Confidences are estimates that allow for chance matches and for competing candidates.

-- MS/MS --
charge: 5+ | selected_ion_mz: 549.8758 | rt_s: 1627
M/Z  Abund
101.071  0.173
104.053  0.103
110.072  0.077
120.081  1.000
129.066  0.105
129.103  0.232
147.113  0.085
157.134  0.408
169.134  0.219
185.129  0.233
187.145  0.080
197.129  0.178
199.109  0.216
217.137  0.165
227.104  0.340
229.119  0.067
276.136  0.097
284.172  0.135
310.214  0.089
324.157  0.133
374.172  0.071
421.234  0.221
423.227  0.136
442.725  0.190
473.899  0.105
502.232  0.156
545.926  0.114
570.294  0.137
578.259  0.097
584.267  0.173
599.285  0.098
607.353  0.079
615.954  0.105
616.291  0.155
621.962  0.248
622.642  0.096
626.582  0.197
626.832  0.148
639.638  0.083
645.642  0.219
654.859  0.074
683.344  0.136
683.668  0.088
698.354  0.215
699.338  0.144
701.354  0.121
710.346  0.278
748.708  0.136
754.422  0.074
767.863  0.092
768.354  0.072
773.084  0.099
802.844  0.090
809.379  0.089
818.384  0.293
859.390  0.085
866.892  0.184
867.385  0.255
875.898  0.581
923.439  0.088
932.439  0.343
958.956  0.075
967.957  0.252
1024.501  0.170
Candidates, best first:
1) GAFPEPVLALDTDYRTDGKYDHHK, probability 0.99
Source protein: Formate dehydrogenase, alpha subunit, selenocysteine-containing (fdnG-2, Q728X0) | Location: 660-683 | Observed mass: 2744.343 Da | Order not fixed by the main ion series: G1-A2, P4-E5, Y14-D17, G18-D21
Peak identities:
* 120.081 = immonium F
* 875.898 = y_14++
* 157.134 = internal LA-CO
* 932.439 = y_15++
* 227.104 = internal PE
* 818.384 = y_13++
* 710.346 = y_11++
* 867.385 = y_14-NH3++
* 967.957 = y_16++
* 621.962 = y_15+++
* 185.129 = internal LA
* 129.103 = y_1-H2O+
* 421.234 = y_3+
* 169.134 = internal PV-CO
* 645.642 = y_16+++
* 199.109 = internal PE-CO
* 698.354 = b_7+
* 442.725 = y_7++
* 866.892 = y_14-H2O++
* 197.129 = internal PV
* 101.071 = a_2+
* 584.267 = y_14+++
* 1024.501 = y_17++
* 502.232 = b_5+
* 748.708 = y_19+++
* 423.227 = internal PEPV
* 284.172 = y_2+
* 324.157 = internal PEP
* 545.926 = y_13+++
* 473.899 = y_11+++
* 129.066 = b_2+
* 599.285 = b_6+
* 276.136 = b_3+
* 767.863 = y_12++
* 809.379 = y_13-H2O++
* 310.214 = internal PVL
* 923.439 = y_15-H2O++
* 147.113 = y_1+
* 110.072 = immonium H
* 958.956 = y_16-H2O++
* 374.172 = internal FPE
* 229.119 = internal LD

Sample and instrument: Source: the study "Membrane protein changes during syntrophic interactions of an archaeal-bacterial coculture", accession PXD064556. The study's record names Nitratidesulfovibrio vulgaris str. Hildenborough and Methanococcus maripaludis S2. Sample details: material: whole cells; medium: CCMA medium, anaerobic, 37 °C; time: stationary phase. For digestion, trypsin was used. Instrument = Orbitrap Exploris 480; fragmentation = HCD.